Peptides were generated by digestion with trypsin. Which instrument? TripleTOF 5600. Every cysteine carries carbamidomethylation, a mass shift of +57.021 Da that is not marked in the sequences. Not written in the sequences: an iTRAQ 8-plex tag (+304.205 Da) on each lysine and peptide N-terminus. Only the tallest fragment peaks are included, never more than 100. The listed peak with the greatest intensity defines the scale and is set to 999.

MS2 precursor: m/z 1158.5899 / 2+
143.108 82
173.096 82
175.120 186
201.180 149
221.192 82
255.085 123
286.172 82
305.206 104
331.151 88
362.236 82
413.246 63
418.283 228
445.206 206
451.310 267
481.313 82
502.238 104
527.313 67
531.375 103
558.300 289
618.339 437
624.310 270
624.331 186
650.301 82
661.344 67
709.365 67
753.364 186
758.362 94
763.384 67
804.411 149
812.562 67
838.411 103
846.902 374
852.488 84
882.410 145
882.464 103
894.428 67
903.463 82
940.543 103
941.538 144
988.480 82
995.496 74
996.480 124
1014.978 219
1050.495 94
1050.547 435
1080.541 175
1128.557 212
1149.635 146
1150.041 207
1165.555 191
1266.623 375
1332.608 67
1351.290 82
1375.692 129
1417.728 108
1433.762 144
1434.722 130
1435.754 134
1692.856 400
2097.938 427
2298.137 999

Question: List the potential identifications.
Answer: GFDEEIRDFVGEQMALR, very high, 99%

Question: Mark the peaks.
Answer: 618.339: y5; 1050.547: y9; 1692.856: y14; 1266.623: b8; 1014.978: b15 2+; 1165.555: y10; 624.331: b3; 753.364: b4; 175.120: y1; 804.411: y7; 882.410: b5; 1417.728: y12-NH3; 838.411: y14-NH3 2+; 362.236: b1; 903.463: y8; 481.313: a2; 995.496: b6; 661.344: y11 2+; 709.365: y12-NH3 2+

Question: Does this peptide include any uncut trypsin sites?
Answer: No cut occurred after R7, so the count is 1.

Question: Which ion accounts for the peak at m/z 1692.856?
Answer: m/z 1692.856 corresponds to y14, i.e. the last 14 residues (EEIRDFVGEQMALR), charge 1+.

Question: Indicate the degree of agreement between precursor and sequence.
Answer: A theoretical m/z of 1158.5834 puts the error at +5.6 ppm.

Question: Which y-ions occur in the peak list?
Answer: y1, y5, y7, y8, y9, y10, y11 and y14.